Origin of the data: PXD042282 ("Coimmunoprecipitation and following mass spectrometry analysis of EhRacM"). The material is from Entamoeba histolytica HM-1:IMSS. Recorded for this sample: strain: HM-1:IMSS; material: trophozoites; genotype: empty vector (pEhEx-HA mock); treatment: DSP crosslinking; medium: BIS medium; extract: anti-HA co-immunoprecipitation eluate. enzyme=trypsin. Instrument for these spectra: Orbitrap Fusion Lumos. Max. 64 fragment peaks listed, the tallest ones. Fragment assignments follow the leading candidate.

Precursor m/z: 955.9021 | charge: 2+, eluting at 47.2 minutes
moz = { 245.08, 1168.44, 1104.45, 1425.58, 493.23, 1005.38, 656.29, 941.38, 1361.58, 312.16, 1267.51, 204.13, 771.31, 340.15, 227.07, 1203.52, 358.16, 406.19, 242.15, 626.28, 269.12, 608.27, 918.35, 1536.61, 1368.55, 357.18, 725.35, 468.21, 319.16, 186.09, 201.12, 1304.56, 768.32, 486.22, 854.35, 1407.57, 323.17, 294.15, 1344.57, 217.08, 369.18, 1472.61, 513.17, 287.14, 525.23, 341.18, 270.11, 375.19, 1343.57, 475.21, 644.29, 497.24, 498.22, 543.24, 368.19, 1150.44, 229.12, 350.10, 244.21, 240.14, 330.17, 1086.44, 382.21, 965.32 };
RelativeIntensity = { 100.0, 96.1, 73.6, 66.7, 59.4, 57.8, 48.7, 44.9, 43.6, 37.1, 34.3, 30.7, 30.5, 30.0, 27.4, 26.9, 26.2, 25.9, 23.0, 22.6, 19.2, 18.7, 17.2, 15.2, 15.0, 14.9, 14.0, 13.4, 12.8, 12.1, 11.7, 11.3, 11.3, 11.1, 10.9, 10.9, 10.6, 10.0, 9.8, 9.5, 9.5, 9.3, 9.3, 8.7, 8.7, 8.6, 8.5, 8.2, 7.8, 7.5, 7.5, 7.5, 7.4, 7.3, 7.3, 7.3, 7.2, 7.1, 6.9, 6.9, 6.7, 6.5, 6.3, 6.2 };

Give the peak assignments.
y2 +GK: 204.13
y3 +D: 319.16
y4 +S: 406.19
y5 +S: 493.23
y6 +Y: 656.29
y7 +D: 771.31
y8 +M(+15.99): 918.35
y9 +S: 1005.38
y10 +Y: 1168.44
y11 +V: 1267.51
y12 +T: 1368.55
y13 +G: 1425.58
b2 +ED: 245.08
b3 +I: 358.16
b4 +Q: 486.22
b5 +G: 543.24
b6 +T: 644.29
y5-18: 475.21
y8-64: 854.35
y9-64: 941.38
y10-64: 1104.45
y10-18: 1150.44
y11-64: 1203.52
y12-64: 1304.56
y13-64: 1361.58
y13-18: 1407.57
y14-17: 1536.61
y14-18^2: 768.32
b2-18: 227.07
b3-18: 340.15
b4-18: 468.21
b5-18: 525.23
b6-18: 626.28
b7-18: 725.35
a2: 217.08
a3: 330.17
QG internal: 186.09
TV internal: 201.12
DI internal: 229.12
IQ internal: 242.15
QGT-18 internal: 269.12
QGT internal: 287.14
SM(+15.99)D internal: 350.10
DIQ internal: 357.18
YSM(+15.99)D internal: 513.17

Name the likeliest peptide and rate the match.
EDIQGTVYSM(+15.99)DYSSDGK (very strong)

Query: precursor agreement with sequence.
Expected m/z 955.9017; deviation +0.5 ppm.

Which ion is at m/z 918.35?
The signal at m/z 918.35 is annotated y8: the last 8 residues (MDYSSDGK), charge 1+.

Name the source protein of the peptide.
WD repeat protein (EHI_118160, C4LZ00), residues 479 to 495; it is shared, with other genes numbering 1.

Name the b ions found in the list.
b2, b3, b4, b5 and b6.